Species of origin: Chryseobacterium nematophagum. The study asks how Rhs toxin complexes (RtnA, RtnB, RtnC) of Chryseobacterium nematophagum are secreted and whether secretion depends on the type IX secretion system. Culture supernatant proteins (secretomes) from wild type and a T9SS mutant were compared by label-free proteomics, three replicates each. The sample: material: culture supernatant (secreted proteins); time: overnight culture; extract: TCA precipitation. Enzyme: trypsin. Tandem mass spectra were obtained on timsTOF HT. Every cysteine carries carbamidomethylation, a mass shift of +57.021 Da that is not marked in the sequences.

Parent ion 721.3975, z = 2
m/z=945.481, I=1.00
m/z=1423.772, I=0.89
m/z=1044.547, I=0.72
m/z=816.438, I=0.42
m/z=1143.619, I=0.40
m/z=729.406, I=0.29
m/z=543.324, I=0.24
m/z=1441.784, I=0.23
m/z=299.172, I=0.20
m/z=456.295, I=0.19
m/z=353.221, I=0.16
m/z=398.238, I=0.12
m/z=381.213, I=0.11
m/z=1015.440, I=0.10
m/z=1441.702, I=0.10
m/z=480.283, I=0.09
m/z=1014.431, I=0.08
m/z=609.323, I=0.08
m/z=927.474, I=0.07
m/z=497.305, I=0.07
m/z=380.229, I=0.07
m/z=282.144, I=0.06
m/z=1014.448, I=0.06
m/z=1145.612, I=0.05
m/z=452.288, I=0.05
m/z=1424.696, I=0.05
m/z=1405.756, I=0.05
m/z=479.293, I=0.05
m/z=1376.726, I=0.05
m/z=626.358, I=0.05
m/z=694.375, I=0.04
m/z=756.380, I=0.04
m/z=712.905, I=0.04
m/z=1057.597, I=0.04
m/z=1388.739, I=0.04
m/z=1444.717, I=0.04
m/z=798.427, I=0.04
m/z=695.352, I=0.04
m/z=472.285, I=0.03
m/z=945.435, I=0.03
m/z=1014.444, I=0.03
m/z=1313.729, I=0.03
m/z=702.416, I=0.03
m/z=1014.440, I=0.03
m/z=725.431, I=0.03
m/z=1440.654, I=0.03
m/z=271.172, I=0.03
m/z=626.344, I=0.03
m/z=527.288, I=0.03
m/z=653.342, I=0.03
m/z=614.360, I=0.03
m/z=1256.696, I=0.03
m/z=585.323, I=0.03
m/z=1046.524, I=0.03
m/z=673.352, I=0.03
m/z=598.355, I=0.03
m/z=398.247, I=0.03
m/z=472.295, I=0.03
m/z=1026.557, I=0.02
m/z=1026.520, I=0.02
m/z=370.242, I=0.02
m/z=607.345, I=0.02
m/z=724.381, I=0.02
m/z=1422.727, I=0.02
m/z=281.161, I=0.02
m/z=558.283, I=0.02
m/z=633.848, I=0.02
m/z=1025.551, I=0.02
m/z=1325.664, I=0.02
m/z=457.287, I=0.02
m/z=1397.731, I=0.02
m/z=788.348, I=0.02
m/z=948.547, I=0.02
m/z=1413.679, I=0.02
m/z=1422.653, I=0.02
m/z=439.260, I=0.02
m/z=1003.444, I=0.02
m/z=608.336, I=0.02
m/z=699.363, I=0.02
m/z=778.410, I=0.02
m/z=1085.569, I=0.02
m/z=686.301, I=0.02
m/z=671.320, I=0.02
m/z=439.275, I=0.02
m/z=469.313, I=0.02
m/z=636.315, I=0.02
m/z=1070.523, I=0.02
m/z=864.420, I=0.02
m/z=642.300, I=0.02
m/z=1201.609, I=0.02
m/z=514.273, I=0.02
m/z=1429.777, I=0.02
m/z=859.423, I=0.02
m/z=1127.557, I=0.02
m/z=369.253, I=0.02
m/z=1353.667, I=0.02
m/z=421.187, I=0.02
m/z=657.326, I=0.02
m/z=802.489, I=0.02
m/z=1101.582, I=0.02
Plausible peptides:
* QGIVVESWSPLAR [99%]
PTMs: none
Molecular formula: C65H104N18O19
Calculated monoisotopic mass: 1440.7725 Da
Mass error: +5.5 ppm
Matched intensity: 60%
Fragment ions: [(271.172, "a(3)"), (281.161, "b(3)-H2O"), (282.144, "b(3)-NH3"), (299.172, "b(3)"), (369.253, "int GIVV"), (380.229, "b(4)-H2O"), (381.213, "b(4)-NH3"), (398.238, "b(4)"), (439.260, "y(4)-NH3"), (456.295, "y(4)"), (469.313, "a(5)"), (479.293, "b(5)-H2O"), (480.283, "b(5)-NH3"), (497.305, "b(5)"), (543.324, "y(5)"), (598.355, "a(6)"), (608.336, "b(6)-H2O"), (609.323, "b(6)-NH3"), (626.344, "b(6)"), (729.406, "y(6)"), (798.427, "y(7)-H2O"), (816.438, "y(7)"), (927.474, "y(8)-H2O"), (945.481, "y(8)"), (1044.547, "y(9)"), (1143.619, "y(10)"), (1256.696, "y(11)"), (1313.729, "y(12)"), (1441.784, "precursor")]